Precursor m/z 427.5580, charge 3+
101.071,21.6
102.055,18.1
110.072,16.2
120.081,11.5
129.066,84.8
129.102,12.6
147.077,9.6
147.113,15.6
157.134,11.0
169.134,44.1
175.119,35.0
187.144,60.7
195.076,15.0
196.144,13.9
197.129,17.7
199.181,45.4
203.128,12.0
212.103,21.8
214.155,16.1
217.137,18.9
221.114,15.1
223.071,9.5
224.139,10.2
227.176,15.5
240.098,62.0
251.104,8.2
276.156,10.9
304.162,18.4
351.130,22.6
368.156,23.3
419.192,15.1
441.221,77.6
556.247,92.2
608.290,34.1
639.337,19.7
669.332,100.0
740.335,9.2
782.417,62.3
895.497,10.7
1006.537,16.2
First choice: EQQLLLDHER
Confidence in the match: 0.99
Explained intensity: 56%; Bond coverage: 7 of 9; Protein match: Uncharacterized NAD(P)H oxidoreductase YrkL (yrkL, P54439); Organism: Bacillus subtilis; Observed mass: 1279.652 Da; Stretches of unproven order: E1-Q3
Interpreted peaks:
101.071,21.6 (Q immonium)
102.055,18.1 (a1)
110.072,16.2 (H immonium)
120.081,11.5 (unknown)
129.066,84.8 (unknown)
129.102,12.6 (unknown)
147.077,9.6 (unknown)
147.113,15.6 (unknown)
157.134,11.0 (unknown)
169.134,44.1 (unknown)
175.119,35.0 (y1)
187.144,60.7 (unknown)
195.076,15.0 (unknown)
196.144,13.9 (unknown)
197.129,17.7 (unknown)
199.181,45.4 (internal-LL-CO)
203.128,12.0 (unknown)
212.103,21.8 (unknown)
214.155,16.1 (unknown)
217.137,18.9 (unknown)
221.114,15.1 (y3²⁺)
223.071,9.5 (unknown)
224.139,10.2 (unknown)
227.176,15.5 (internal-LL)
240.098,62.0 (b2-H2O)
251.104,8.2 (unknown)
276.156,10.9 (unknown)
304.162,18.4 (y2)
351.130,22.6 (unknown)
368.156,23.3 (b3-H2O)
419.192,15.1 (unknown)
441.221,77.6 (y3)
556.247,92.2 (y4)
608.290,34.1 (unknown)
639.337,19.7 (unknown)
669.332,100.0 (y5)
740.335,9.2 (unknown)
782.417,62.3 (y6)
895.497,10.7 (y7)
1006.537,16.2 (y8-NH3)

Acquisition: organism=Bacillus subtilis subsp. subtilis str. 168. The protease used was trypsin. Instrument: Q Exactive.